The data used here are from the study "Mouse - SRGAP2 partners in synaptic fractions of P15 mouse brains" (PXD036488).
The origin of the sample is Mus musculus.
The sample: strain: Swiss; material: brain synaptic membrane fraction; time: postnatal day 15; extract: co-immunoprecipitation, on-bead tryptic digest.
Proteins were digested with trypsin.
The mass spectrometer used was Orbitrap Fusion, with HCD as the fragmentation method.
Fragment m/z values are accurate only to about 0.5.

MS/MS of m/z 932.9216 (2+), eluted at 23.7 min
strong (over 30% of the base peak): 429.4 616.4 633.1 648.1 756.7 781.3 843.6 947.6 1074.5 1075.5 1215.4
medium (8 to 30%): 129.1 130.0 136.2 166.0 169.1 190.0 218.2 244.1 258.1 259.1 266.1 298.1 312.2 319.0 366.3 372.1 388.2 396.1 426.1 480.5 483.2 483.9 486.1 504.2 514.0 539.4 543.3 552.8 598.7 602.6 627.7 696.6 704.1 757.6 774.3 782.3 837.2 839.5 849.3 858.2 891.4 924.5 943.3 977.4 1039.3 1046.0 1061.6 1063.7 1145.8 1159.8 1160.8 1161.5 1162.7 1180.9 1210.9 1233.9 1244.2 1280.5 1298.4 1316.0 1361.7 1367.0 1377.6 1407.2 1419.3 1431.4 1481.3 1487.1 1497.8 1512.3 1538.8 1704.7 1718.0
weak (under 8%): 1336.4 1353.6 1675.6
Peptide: (+42.01)-M(+15.99)EQGEASPPVPAEHEAK [very strong, 99%]
Elemental formula: C78H121N21O30S | Monoisotopic mass: 1863.8309 Da | Precursor error: -1.2 ppm | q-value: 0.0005 | Source protein: Rho guanine nucleotide exchange factor 10 (Arhgef10, Q8C033) | Species: Mus musculus | Observed mass: 1863.829 Da | Stretches of unproven order: Q3-G4, P9-V10, P11-E15, A16-K17
Fragment annotation:
  218.2 y2+
  781.3 y7+
  977.4 y9+
  1074.5 y10+
  1161.5 y11+
  1361.7 y13+
  1675.6 y16+
  190.0 b1+
  319.0 b2+
  504.2 b4+
  633.1 b5+
  704.1 b6+
  129.1 y1-H2O+
  486.1 b4-H2O+
  1353.6 a13+
  774.3 b7-NH3+ or y15++
  1075.5 y10+ M+1
  1162.7 y11+ M+1